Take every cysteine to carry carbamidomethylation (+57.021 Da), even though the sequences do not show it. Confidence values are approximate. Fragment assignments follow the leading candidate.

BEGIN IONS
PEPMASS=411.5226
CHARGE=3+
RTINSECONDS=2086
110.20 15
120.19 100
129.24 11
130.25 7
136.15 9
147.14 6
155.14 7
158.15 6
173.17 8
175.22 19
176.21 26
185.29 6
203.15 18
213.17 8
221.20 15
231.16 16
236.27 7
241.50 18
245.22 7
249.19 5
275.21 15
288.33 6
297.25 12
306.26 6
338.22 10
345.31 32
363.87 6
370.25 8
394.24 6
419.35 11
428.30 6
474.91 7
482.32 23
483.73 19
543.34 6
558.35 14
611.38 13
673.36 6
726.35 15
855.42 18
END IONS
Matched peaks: 110.20 (immonium H), 120.19 (immonium F), 158.15 (y1-NH3), 173.17 (y3²⁺), 175.22 (y1), 221.20 (a2), 231.16 (b2-H2O), 249.19 (b2), 288.33 (y2), 297.25 (y5-H2O²⁺), 306.26 (y5²⁺), 345.31 (y3), 363.87 (y6²⁺), 419.35 (y7-H2O²⁺), 428.30 (y7²⁺), 482.32 (y4), 483.73 (y8-H2O²⁺), 543.34 (y9²⁺), 611.38 (y5), 726.35 (y6), 855.42 (y7)
Assignment: FTEEDEHGLR - confident, 99%
Intensity explained: 65%
Observed mass: 1231.546 Da
Residues the ladder does not order: none

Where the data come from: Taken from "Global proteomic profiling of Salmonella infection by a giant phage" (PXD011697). Sample: Salmonella phage SPN3US. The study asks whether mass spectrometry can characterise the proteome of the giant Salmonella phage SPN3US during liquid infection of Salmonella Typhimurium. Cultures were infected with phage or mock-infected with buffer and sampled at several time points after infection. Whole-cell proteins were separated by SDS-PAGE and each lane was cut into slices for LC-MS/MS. Recorded for this sample: material: cells; medium: M9CA medium with glucose. Proteins were cut into peptides with trypsin. The experiment used Orbitrap Fusion Lumos as its mass spectrometer. Fragments were measured at unit resolution, so match them within 0.5 m/z.